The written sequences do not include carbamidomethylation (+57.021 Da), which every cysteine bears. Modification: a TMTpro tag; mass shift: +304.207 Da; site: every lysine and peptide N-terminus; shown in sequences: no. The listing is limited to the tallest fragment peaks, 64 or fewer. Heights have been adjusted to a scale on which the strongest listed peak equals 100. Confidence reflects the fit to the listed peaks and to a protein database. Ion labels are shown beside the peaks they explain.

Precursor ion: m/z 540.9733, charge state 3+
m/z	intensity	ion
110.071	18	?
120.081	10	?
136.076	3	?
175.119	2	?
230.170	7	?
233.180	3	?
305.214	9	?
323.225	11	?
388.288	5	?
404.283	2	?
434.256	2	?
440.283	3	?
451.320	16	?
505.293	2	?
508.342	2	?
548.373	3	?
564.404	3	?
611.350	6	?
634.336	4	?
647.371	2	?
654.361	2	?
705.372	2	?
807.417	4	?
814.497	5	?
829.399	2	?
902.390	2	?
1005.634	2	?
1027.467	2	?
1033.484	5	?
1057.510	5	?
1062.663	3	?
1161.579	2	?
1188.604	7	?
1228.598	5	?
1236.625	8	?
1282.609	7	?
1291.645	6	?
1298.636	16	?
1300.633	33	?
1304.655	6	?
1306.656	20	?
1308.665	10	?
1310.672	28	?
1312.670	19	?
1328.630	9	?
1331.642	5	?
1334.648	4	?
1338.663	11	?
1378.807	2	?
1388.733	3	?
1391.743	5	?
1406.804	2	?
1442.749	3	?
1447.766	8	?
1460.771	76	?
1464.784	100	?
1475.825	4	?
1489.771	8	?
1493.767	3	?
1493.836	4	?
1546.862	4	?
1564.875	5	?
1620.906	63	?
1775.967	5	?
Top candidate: no peptide assigned

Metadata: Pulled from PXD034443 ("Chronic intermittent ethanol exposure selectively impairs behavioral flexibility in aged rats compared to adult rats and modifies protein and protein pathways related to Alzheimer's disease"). Origin (species): Rattus norvegicus. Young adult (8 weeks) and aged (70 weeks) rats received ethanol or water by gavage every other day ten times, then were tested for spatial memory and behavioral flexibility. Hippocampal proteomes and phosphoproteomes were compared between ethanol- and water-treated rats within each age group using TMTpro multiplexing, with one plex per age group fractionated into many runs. Sample conditions: material: hippocampus; time: young adult (8 weeks old at start); tmt mix: ethanol gavage and water gavage rats; fraction: 21. The protease used was trypsin. Instrument = Q Exactive HF.